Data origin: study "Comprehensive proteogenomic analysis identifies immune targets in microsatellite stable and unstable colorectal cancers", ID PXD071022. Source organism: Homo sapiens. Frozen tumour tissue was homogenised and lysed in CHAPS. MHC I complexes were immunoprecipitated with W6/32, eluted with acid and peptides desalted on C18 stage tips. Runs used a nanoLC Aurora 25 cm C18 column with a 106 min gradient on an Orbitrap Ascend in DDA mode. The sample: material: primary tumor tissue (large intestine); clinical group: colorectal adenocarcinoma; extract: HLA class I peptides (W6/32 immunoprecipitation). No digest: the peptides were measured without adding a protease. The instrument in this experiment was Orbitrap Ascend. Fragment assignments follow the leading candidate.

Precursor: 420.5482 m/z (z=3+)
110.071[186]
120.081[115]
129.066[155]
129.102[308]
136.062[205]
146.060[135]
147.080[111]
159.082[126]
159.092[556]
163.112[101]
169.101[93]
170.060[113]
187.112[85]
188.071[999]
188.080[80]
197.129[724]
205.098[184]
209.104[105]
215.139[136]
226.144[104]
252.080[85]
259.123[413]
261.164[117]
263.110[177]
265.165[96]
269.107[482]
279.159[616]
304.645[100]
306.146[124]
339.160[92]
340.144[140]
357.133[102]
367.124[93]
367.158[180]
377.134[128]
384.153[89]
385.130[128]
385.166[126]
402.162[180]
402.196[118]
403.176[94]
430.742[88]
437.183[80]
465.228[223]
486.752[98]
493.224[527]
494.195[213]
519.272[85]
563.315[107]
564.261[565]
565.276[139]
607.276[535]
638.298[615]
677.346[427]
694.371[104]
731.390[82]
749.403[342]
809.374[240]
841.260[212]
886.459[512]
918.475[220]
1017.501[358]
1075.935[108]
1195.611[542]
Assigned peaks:
b5-H2O 564.261
imm(W) 159.092
b4-H2O 493.224
y7 886.459
b6-H2O 677.346
y8 1017.501
y6 749.403
imm(H) 110.071
y1 205.098
internal-MHA 340.144
y4 565.276
a2 215.139
y2 306.146
b9-H2O++ 519.272
y6-H2O 731.390
y3 437.183
Possible peptides:
1. EIMHALKMTW | 99%
Modifications: none | Calculated monoisotopic mass: 1258.6202 Da | Backbone bonds with an ion: 7 of 9 | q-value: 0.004 | Source protein: PDZ and LIM domain protein 7 (PDLIM7, Q9NR12) | Species: Homo sapiens | Measured neutral mass: 1258.623 Da | Order taken from the database: E1-I2, A5-L6